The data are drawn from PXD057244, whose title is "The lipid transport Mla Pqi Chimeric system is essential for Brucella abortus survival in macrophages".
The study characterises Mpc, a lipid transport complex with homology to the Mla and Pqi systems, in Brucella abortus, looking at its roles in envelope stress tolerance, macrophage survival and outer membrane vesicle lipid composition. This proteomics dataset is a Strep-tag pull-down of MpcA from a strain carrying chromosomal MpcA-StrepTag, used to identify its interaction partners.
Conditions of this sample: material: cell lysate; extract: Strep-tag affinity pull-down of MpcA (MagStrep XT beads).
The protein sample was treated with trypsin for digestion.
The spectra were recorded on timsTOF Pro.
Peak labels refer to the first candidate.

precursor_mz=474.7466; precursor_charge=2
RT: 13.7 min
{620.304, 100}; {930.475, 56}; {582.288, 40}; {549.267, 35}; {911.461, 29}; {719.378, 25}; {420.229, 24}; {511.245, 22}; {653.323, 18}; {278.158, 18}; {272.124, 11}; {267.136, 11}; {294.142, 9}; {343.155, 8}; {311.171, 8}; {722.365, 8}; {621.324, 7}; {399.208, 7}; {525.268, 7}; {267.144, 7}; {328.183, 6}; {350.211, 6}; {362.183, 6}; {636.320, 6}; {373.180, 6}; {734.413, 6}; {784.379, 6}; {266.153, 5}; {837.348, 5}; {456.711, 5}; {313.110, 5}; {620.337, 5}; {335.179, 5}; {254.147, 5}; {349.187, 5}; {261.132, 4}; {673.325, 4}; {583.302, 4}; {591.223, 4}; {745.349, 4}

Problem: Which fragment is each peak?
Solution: y2 278.16, y3 349.19, y4 420.23, y5 549.27, y6 620.30, y7 719.38, b3-H2O 311.17, b5-H2O 511.25, b6-H2O 582.29, b7-H2O 653.32, b8-H2O 784.38, internal-AEA 272.12

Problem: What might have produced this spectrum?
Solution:
1. QTVAEAAMK, probability 99%

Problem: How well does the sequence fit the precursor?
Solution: Since the calculated m/z is 474.7446, the error works out to +4.2 ppm.

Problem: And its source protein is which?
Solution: Helicase HerA-like C-terminal domain-containing protein (BruAb1_0585, Q57EH1), residues 471 to 479.

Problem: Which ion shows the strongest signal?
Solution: The identity of the m/z 620.304 peak is y6: the last 6 residues (AEAAMK), charge 1+.